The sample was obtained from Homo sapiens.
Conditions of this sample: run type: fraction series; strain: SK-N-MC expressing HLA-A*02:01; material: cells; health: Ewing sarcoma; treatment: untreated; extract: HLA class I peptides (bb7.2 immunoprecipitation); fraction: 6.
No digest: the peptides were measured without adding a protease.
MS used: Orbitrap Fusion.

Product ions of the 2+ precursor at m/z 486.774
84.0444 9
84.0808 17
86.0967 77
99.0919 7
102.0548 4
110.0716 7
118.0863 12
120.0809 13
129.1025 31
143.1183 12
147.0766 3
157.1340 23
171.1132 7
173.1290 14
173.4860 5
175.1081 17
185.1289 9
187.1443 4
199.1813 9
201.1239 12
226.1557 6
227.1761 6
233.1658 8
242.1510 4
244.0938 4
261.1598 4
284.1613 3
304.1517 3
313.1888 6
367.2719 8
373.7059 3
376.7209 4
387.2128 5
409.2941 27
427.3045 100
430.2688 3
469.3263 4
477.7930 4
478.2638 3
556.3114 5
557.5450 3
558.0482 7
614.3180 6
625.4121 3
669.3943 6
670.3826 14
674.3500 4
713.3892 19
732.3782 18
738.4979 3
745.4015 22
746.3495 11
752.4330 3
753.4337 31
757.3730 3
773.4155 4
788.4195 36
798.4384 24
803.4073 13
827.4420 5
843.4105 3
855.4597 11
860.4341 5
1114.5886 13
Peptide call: AIKDQLEGV (confidence 0.99)
Elemental formula: C42H73N11O15 | Calculated monoisotopic mass: 971.5288 Da | Bond coverage: 5 of 8 | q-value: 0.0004 | Taxon: Homo sapiens
Interpreted peaks: imm(L/I) = 86.0967, y7 = 788.4195, b7 = 798.4384, a2 = 157.1340, y2 = 175.1081, imm(K-NH3) = 84.0808, y1 = 118.0863, b8 = 855.4597, imm(E-H2O) = 84.0444, b2 = 185.1289, b6 = 669.3943, b5 = 556.3114, imm(E) = 102.0548, y3 = 304.1517, precursor-NH3++ = 478.2638